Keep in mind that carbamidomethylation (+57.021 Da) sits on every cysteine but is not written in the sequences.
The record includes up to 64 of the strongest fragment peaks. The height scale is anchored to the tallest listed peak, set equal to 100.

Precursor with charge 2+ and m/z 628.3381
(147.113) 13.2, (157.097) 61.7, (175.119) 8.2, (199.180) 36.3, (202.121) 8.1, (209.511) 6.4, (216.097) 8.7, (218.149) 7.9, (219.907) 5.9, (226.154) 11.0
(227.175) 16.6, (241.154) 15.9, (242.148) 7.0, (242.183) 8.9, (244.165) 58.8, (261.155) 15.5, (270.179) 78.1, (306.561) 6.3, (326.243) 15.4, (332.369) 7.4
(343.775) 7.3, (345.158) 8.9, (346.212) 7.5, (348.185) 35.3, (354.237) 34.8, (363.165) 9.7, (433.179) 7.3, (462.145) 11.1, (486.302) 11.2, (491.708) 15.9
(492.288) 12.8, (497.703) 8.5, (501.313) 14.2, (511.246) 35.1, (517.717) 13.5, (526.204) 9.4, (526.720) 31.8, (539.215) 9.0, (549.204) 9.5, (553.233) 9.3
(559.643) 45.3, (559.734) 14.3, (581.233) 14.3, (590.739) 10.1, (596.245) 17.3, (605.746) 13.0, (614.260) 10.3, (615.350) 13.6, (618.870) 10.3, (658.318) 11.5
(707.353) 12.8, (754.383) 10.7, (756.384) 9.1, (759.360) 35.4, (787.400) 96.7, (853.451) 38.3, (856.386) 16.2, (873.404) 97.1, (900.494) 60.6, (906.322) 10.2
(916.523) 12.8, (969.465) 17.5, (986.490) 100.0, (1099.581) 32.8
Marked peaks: 147.113 = y1, 157.097 = b1, 242.183 = a2, 261.155 = y2, 270.179 = b2, 348.185 = y3, 363.165 = internal NTF, 511.246 = y4, 658.318 = y5, 759.360 = y6, 856.386 = y7-17, 873.404 = y7, 969.465 = y8-17, 986.490 = y8, 1099.581 = y9
Interpretation: (+43.01)-LIINTFYSNK (confidence 99%)
Mods: carbamylation on the N-terminus
Chemical formula: C58H90N14O17
Bond coverage: 9 of 9
Observed mass: 1254.662 Da
Stretches of unproven order: none

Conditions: The origin of the sample is Homo sapiens. Experimental condition: strain: NB4; material: cells; medium: RPMI-1640; method: label-free nanoLC-MS/MS, Q Exactive, Top10 HCD. Fragmentation used: HCD.